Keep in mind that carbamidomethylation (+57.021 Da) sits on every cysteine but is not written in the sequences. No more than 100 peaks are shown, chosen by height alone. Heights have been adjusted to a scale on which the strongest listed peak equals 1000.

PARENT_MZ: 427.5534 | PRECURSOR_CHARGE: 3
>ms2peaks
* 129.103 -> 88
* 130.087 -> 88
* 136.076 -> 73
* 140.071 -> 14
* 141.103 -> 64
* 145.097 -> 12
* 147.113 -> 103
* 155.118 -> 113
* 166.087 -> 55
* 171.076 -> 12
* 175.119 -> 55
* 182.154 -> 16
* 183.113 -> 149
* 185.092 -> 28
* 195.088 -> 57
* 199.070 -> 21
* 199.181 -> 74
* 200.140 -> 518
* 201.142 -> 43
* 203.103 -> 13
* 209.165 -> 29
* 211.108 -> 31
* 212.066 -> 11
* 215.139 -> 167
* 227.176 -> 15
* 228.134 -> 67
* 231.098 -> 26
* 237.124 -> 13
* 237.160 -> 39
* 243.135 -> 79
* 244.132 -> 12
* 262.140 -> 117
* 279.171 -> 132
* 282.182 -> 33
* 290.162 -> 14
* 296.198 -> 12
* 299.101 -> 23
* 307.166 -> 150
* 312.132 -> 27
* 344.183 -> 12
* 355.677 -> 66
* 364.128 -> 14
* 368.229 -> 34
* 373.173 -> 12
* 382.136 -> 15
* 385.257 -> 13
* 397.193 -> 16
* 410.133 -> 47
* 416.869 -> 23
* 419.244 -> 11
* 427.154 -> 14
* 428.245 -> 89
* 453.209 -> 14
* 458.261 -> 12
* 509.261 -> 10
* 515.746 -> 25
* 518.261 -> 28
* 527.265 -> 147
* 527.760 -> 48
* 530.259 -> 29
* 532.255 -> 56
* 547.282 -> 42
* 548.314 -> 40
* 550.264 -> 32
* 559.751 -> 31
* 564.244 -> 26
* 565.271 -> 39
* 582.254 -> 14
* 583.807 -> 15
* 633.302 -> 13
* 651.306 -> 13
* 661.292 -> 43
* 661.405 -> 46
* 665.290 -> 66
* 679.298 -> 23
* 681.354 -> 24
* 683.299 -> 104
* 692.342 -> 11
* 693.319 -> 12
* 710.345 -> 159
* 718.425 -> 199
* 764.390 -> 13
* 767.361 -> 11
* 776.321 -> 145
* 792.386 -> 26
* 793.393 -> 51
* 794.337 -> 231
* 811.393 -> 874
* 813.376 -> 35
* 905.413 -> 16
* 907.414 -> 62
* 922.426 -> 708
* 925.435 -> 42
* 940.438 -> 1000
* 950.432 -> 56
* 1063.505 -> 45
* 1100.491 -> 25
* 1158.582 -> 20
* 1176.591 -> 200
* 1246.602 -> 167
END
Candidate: NLIETYREDK
Confidence: firm, 99%
Molecular formula: C55H89N15O20
Share of listed intensity explained: 59%
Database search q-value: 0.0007
Protein's organism: Trichoplusia ni
Measured neutral mass: 1279.638 Da
Order not shown by the fragments: R7-E8
Fragment matches: [(147.113, "y1"), (262.140, "y2"), (547.282, "y4"), (710.345, "y5"), (355.677, "y5(2+)"), (811.393, "y6"), (940.438, "y7"), (527.265, "y8(2+)"), (583.807, "y9(2+)"), (228.134, "b2"), (129.103, "y1-18"), (130.087, "y1-17"), (244.132, "y2-18"), (373.173, "y3-18"), (530.259, "y4-17"), (692.342, "y5-18"), (693.319, "y5-17"), (397.193, "y6-18(2+)"), (922.426, "y7-18"), (518.261, "y8-18(2+)"), (211.108, "b2-17"), (200.140, "a2"), (199.181, "internal LI-28"), (203.103, "internal ET-28"), (215.139, "internal IE-28"), (227.176, "internal LI"), (231.098, "internal ET"), (243.135, "internal IE"), (344.183, "internal IET"), (550.264, "internal ETYR"), (564.244, "internal YRED"), (136.076, "immonium Y"), (201.142, "a2 iso1")]

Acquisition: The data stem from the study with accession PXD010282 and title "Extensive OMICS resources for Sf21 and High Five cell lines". The study's record names Spodoptera frugiperda and Trichoplusia ni. Proteins were cut into peptides with trypsin. Peaks come from MaxQuant's processed lists, in which most multiply charged fragments are given as 1+.